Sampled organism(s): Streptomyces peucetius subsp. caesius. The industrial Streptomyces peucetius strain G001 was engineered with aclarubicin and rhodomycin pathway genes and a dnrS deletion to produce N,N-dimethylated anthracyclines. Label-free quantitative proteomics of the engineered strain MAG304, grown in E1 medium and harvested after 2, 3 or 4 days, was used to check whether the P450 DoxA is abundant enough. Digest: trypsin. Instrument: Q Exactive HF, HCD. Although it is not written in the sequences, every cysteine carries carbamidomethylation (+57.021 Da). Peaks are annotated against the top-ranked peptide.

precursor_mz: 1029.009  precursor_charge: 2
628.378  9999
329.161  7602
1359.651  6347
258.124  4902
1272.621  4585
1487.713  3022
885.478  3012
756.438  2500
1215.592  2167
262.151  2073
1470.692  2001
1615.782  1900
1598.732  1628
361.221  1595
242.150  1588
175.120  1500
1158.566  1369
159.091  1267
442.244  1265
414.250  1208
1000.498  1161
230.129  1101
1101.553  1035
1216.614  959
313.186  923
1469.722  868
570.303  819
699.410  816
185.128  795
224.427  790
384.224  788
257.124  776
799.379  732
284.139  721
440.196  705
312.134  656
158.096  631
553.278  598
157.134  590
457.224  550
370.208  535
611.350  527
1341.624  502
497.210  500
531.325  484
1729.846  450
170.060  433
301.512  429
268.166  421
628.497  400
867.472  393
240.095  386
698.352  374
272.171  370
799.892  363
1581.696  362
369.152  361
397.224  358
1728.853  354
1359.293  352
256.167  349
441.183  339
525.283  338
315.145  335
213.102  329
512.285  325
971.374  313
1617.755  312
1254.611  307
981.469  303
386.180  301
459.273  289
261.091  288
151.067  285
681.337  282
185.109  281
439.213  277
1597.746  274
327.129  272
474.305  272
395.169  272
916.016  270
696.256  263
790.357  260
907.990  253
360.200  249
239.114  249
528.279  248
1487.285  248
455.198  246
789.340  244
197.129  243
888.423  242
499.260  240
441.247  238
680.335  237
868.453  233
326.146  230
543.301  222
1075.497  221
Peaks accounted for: 175.120 is y1+, 262.151 is y2+, 361.221 is y3+, 474.305 is y4+, 531.325 is y5+, 628.378 is y6+, 699.410 is y7+, 756.438 is y8+, 885.478 is y9+, 1000.498 is y10+, 1101.553 is y11+, 1158.566 is y12+, 1215.592 is y13+, 1272.621 is y14+, 1359.651 is y15+, 680.335 is y15++, 1487.713 is y16+, 1615.782 is y17+, 1728.853 is y18+, 258.124 is b2+, 329.161 is b3+, 442.244 is b4+, 570.303 is b5+, 698.352 is b6+, 611.350 is y6-NH3+, 867.472 is y9-H2O+, 868.453 is y9-NH3+, 1254.611 is y14-H2O+, 1341.624 is y15-H2O+, 1470.692 is y16-NH3+, 1597.746 is y17-H2O+, 1598.732 is y17-NH3+, 799.379 is y17-H2O++, 553.278 is b5-NH3+, 681.337 is b6-NH3+, 230.129 is a2+, 414.250 is a4+, 157.134 is int AL-CO, 185.128 is int AL, 242.150 is int LQ, 256.167 is int AAL, 257.124 is int QQ, 268.166 is int PGL, 313.186 is int ALQ, 370.208 is int LQQ, 384.224 is int AALQ, 441.247 is int ALQQ, 159.091 is W immonium, 1729.846 is y18+ M+1
Shortlist:
1) WAALQQSGGGTDEGAPGLVSR: 99%
Monoisotopic mass: 2055.9974 Da | Intensity explained: 80% | Cleavages seen: 19 of 20 | Neutral mass: 2056.003 Da